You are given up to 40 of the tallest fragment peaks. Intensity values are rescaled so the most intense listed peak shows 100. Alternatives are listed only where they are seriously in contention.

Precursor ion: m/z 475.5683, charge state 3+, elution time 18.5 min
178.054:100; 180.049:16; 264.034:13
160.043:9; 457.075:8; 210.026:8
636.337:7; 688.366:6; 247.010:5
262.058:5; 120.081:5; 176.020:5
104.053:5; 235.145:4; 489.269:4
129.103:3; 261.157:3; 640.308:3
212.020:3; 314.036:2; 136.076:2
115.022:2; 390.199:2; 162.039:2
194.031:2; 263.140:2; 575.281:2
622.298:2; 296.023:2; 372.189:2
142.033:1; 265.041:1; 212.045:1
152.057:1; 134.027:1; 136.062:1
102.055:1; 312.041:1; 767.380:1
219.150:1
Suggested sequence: EQKGQSMFVENK
Assignment confidence: 0.90
Modified residues: none | Formula: C60H97N17O21S | Explained intensity: 14% | Bonds covered: 5 of 11 | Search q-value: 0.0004 | Residues whose order the peaks leave open: E1-S6, N11-K12
Ions assigned:
y2: 261.16
y3: 390.20
y4: 489.27
y5: 636.34
y6: 767.38
y1-H2O: 129.10
y3-H2O: 372.19
b6-H2O: 640.31
a1: 102.06
immonium M: 104.05
immonium F: 120.08

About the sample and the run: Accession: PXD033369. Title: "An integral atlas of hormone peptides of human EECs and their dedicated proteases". Organism of origin: Homo sapiens. The sample: genotype: PCSK2 knockout. Protein cleavage by trypsin. For these measurements the instrument was Orbitrap Exploris 480.